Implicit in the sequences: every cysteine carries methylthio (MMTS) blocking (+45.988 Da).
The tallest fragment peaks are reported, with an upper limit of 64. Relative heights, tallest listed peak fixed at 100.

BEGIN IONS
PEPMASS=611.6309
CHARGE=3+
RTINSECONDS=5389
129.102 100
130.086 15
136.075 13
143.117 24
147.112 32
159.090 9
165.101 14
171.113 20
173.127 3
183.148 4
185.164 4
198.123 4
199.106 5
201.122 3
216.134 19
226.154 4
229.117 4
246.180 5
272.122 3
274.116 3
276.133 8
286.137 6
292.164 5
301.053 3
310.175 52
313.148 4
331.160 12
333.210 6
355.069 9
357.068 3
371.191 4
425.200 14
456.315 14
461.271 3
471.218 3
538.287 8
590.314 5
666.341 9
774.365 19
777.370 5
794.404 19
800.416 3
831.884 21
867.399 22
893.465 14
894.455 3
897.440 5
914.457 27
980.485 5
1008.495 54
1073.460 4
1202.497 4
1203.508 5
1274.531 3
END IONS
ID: VADWNSDRDALEQSVK
Conf.: 99%
PTMs: none; Molecular formula: C77H121N23O29; Precursor error: +0.4 ppm; Explained intensity: 43%; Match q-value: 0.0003; Protein: SAGA complex/NuA4 acetyltransferase complex subunit TRA1 (TRA1, P38811); Organism: Saccharomyces cerevisiae; Observed mass: 1831.871 Da; Residues the ladder does not order: W4-L11
Peak labels:
mz,ion
129.102,y1-H2O
147.112,y1
143.117,a2
867.399,y15++
831.884,y14++
171.113,b2
774.365,y13++
130.086,y1-NH3
159.090,imm. W
286.137,b3
333.210,y3
246.180,y2
590.314,y5
371.191,internal LEQ
461.271,y4

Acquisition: organism=Saccharomyces cerevisiae. Yeast grown in YPD to mid-log phase and lysed by cryogrinding with NEM. Lysate was native or urea-denatured, then pulled down with OtUBD or control resin and eluted with glycine pH 2.5. Proteins were MMTS-alkylated, trypsin-digested and analysed by LC-MS/MS on a Q Exactive. Conditions of this sample: material: whole cell lysate, affinity pulldown eluate; medium: YPD; time: mid-exponential phase. Proteolytic enzyme: trypsin. Spectra were acquired on Q Exactive.